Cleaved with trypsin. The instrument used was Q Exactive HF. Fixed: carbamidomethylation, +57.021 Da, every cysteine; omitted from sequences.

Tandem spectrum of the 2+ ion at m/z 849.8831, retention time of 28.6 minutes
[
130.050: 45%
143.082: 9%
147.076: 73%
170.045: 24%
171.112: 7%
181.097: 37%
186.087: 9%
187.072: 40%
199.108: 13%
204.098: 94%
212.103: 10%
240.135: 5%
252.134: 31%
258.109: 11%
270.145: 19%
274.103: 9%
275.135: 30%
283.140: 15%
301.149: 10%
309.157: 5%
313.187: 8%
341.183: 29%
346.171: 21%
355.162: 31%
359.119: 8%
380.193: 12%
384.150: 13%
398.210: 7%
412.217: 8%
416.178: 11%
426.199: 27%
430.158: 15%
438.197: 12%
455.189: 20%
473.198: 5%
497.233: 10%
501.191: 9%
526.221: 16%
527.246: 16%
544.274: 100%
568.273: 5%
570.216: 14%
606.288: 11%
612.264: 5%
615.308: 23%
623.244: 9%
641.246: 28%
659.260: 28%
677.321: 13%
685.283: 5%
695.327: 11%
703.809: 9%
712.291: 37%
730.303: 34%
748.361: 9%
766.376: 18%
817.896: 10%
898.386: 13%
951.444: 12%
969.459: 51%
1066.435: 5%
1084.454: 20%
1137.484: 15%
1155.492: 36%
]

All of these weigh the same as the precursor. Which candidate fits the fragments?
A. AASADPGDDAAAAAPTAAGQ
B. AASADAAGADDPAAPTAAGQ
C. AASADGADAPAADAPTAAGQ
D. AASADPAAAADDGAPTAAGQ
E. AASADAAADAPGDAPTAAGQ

C, AASADGADAPAADAPTAAGQ. Matched ions (b and y): 12 for A, 11 for B, 16 for C, 11 for D and 11 for E.

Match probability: 99%
Peak assignments: 147.076 -> y1+, 204.098 -> y2+, 275.135 -> y3+, 346.171 -> y4+, 544.274 -> y6+, 615.308 -> y7+, 969.459 -> y11+, 143.082 -> b2+, 301.149 -> b4+, 416.178 -> b5+, 473.198 -> b6+, 659.260 -> b8+, 730.303 -> b9+, 898.386 -> b11+, 1084.454 -> b13+, 1155.492 -> b14+, 130.050 -> y1-NH3+, 186.087 -> y2-H2O+, 187.072 -> y2-NH3+, 258.109 -> y3-NH3+, 527.246 -> y6-NH3+, 951.444 -> y11-H2O+, 212.103 -> b3-H2O+, 283.140 -> b4-H2O+, 455.189 -> b6-H2O+, 526.221 -> b7-H2O+, 641.246 -> b8-H2O+, 712.291 -> b9-H2O+, 1066.435 -> b13-H2O+, 1137.484 -> b14-H2O+, 171.112 -> internal PT-CO, 181.097 -> internal PT-H2O, 199.108 -> internal PT, 240.135 -> internal APA, 252.134 -> internal APT-H2O, 270.145 -> internal APT, 274.103 -> internal SAD, 341.183 -> internal APTA, 355.162 -> internal ADAP, 359.119 -> internal DGAD, 426.199 -> internal PAADA